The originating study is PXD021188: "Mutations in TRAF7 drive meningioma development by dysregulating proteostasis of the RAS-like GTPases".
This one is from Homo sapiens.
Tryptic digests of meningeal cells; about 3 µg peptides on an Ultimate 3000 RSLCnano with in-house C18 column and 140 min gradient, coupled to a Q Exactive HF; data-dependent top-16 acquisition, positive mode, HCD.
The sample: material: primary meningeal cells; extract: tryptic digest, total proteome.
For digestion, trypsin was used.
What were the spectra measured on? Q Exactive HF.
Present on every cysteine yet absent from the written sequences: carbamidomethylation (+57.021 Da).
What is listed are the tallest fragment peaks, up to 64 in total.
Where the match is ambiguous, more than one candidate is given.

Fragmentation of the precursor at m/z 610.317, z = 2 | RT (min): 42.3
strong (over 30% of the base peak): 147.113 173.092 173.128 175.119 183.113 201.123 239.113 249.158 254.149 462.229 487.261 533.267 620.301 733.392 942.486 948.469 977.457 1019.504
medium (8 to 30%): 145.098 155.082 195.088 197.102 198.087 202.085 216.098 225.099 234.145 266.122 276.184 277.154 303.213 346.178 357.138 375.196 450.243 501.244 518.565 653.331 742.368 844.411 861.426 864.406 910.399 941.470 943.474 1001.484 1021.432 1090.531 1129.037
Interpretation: VTASQLSASNNK
Reliability: 0.99
Mods: none; Calculated monoisotopic mass: 1218.6204 Da; Matched intensity: 61%; Bond coverage: 9 of 11; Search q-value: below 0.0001; From protein: Serine/threonine-protein kinase MRCK alpha (CDC42BPA, Q5VT25); Position in protein: 1165-1176; Taxon: Homo sapiens; Precursor neutral mass: 1218.619 Da; Stretches of unproven order: V1-T2
What each peak is:
m/z 620.301: y6+
m/z 173.128: a2+
m/z 183.113: b2-H2O+
m/z 733.392: y7+
m/z 201.123: b2+
m/z 1019.504: y10+
m/z 147.113: y1+
m/z 462.229: y4+
m/z 948.469: y9+
m/z 533.267: y5+
m/z 254.149: b3-H2O+
m/z 173.092: int. TA
m/z 216.098: int. SQ
m/z 155.082: int. TA-H2O
m/z 844.411: y8-NH3+
m/z 861.426: y8+
m/z 941.470: b10-H2O+
m/z 1001.484: y10-H2O+
m/z 375.196: y3+
m/z 198.087: int. SQ-H2O
m/z 145.098: int. TA-CO